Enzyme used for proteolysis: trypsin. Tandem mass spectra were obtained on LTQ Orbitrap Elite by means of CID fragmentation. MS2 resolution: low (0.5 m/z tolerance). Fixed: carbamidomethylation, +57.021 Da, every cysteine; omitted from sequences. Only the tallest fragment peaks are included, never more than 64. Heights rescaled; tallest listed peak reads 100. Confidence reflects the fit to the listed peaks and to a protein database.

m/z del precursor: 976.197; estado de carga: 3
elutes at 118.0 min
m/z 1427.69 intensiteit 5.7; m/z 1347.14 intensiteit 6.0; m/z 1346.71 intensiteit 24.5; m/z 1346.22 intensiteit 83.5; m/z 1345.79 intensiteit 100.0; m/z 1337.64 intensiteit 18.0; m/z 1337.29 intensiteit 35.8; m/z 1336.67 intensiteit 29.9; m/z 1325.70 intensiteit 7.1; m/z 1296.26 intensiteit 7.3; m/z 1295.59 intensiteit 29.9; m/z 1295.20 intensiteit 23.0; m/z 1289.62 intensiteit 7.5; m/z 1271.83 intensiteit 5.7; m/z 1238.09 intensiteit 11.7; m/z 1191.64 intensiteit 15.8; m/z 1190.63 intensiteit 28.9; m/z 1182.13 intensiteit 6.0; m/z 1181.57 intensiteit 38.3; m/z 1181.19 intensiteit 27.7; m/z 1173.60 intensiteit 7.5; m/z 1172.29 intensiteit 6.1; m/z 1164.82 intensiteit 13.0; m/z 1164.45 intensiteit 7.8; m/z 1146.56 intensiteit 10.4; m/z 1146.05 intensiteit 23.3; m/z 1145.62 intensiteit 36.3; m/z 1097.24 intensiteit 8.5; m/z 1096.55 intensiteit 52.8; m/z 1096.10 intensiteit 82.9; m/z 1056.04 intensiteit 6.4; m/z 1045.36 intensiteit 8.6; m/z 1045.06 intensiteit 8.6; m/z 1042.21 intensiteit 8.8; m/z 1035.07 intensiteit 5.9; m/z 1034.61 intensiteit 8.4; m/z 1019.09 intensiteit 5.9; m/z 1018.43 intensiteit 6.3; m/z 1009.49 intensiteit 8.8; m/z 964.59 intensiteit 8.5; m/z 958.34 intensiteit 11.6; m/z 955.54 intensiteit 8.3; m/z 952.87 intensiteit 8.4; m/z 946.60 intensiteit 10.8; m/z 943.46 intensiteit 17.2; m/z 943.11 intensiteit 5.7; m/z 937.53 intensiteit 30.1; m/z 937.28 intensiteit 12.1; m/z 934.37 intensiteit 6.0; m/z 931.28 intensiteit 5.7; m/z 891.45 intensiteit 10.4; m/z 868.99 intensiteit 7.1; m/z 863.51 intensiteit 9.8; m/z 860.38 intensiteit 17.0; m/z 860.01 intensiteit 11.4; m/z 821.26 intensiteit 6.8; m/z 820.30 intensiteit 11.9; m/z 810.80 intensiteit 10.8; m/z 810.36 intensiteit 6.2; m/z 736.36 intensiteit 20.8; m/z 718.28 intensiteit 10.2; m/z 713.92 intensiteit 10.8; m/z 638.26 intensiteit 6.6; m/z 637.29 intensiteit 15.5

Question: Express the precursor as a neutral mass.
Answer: Subtract 1.00728 from the m/z and multiply the result by 3: 2925.569 Da.

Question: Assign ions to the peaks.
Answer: 820.30 y8; 891.45 y9; 1190.63 y11; 1289.62 y12; 713.92 y13++; 863.51 y16++; 934.37 y18++; 1096.10 y21++; 1145.62 y22++; 1181.57 y23++; 1238.09 y24++; 1295.59 y25++; 1345.79 y26++; 943.46 y27+++; 637.29 b6; 736.36 b7; 946.60 b9; 868.99 b17++; 1018.43 b19++; 718.28 b7-H2O; 860.01 b17-H2O++; 1009.49 b19-H2O++; 1045.06 b20-H2O++; 638.26 b6 isotope; 821.26 y8 isotope; 1191.64 y11 isotope

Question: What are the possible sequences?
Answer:
  VHTDLAVPLLAAGIEHVWLAGAEMATLK (prob. 0.99)

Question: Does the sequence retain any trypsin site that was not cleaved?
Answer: None.

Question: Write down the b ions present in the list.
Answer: b6, b7, b9, b17 and b19.

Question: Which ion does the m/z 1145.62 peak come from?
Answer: m/z 1145.62 is y22++: the last 22 residues (VPLLAAGIEHVWLAGAEMATLK), charge 2+.

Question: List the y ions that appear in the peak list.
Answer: y8, y9, y11, y12, y13, y16, y18, y21, y22, y23, y24, y25, y26 and y27.